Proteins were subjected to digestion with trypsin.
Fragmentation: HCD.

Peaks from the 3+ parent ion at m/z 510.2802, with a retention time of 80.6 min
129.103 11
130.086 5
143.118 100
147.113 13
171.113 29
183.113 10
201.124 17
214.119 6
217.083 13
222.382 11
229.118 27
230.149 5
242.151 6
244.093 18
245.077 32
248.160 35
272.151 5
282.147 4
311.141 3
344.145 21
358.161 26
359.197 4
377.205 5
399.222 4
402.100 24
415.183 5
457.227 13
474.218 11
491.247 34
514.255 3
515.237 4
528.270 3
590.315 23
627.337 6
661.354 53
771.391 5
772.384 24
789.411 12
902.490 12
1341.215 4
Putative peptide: GLLN(deam)EVLQAVNETK
Posterior probability: 0.95
Competing matches: none
PTMs: deamidation on N4
Elemental formula: C66H113N17O24
Share of listed intensity explained: 88%
Bond coverage: 11 of 13
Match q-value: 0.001
Protein match: GTP pyrophosphokinase (relA, O54408)
Species: Bacillus subtilis
Residues the ladder does not order: G1-L2, L3-N4
Assignments: {"147.113": "y1", "248.160": "y2", "377.205": "y3", "491.247": "y4", "590.315": "y5", "661.354": "y6", "789.411": "y7", "902.490": "y8", "171.113": "b2", "399.222": "b4", "528.270": "b5", "627.337": "b6", "129.103": "y1-H2O", "130.086": "y1-NH3", "230.149": "y2-H2O", "359.197": "y3-H2O", "474.218": "y4-NH3", "772.384": "y7-NH3", "143.118": "a2", "201.124": "int(LN(deam)-CO)", "214.119": "int(VN)", "217.083": "int(N(deam)E-CO)", "229.118": "int(LN(deam))", "242.151": "int(LQ)", "244.093": "int(NE)", "245.077": "int(N(deam)E)", "344.145": "int(N(deam)EV)", "358.161": "int(LN(deam)E)", "457.227": "int(LN(deam)EV)"}